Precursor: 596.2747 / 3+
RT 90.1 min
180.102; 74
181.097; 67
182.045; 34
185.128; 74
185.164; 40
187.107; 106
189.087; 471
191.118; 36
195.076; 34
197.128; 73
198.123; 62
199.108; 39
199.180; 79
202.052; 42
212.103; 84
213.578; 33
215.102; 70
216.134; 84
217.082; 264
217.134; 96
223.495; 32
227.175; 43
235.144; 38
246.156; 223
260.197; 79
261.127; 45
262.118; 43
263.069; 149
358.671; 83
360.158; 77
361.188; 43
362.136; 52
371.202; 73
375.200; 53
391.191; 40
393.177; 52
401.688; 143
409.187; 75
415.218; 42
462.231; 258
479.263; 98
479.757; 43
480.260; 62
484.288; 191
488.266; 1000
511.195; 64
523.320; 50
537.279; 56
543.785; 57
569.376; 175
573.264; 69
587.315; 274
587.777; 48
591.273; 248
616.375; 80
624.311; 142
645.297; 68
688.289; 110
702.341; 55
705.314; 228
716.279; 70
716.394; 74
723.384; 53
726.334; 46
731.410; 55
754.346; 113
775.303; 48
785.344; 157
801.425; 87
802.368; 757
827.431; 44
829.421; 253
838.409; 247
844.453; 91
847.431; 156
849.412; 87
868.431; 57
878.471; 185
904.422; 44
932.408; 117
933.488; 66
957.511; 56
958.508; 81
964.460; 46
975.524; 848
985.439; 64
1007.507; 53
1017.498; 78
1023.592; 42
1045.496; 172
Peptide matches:
1. SKGFGFVDM(+15.99)PNESEAR, 99%
Molecular formula: C76H115N21O27S
Mass error: +1.7 ppm
Matched intensity: 29%
Backbone bonds with an ion: 10 of 15
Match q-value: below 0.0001
Protein match: RNA-binding protein (CT0132, Q8KG36)
Organism: Chlorobaculum tepidum
Precursor neutral mass: 1785.802 Da
Order not shown by the fragments: S1-K2, G3-F6, A15-R16
Fragment assignments:
198.123: b2-H2O
199.108: b2-NH3
216.134: b2
246.156: y2
262.118: internal GFG
362.136: internal VDM(+15.99)
375.200: y3
393.177: y7-NH3++
401.688: y7++
409.187: internal GFGF
462.231: y4
573.264: y5-H2O
591.273: y5
624.311: b6
688.289: y6-NH3
705.314: y6
723.384: b7
785.344: y7-NH3
802.368: y7
838.409: b8
985.439: b9

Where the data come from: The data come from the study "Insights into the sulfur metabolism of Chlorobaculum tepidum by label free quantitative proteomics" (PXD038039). The sample is from Chlorobaculum tepidum TLS. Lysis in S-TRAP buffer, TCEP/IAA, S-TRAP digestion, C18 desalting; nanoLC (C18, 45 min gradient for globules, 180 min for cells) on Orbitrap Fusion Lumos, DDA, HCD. The protease used was trypsin. MS/MS fragmentation: HCD.